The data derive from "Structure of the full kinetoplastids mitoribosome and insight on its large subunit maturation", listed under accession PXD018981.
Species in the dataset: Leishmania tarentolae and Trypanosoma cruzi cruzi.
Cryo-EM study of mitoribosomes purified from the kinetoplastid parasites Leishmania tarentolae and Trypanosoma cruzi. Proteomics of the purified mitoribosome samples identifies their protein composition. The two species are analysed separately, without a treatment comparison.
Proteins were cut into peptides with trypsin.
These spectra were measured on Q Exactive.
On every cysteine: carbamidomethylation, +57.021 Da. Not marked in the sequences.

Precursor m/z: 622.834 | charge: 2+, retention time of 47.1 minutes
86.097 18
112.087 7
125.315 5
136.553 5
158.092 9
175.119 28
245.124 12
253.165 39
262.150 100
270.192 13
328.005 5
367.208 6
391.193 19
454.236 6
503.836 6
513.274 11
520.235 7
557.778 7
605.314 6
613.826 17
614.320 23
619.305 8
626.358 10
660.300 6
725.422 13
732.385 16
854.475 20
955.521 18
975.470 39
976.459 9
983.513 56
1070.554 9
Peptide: LRNELVEESR, secure
Modified residues: none | Share of listed intensity explained: 91% | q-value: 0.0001
Assigned peaks:
86.097 18 imm. L/I
112.087 7 imm. R-17
125.315 5 unassigned
136.553 5 unassigned
158.092 9 y1-17
175.119 28 y1
245.124 12 y2-17
253.165 39 b2-17
262.150 100 y2
270.192 13 b2
328.005 5 unassigned
367.208 6 b3-17
391.193 19 y3
454.236 6 unassigned
503.836 6 unassigned
513.274 11 b4
520.235 7 y4
557.778 7 y9-17^2
605.314 6 unassigned
613.826 17 prec-18^2
614.320 23 prec-17^2
619.305 8 y5
626.358 10 b5
660.300 6 unassigned
725.422 13 b6
732.385 16 y6
854.475 20 b7
955.521 18 a8
975.470 39 y8
976.459 9 unassigned
983.513 56 b8
1070.554 9 b9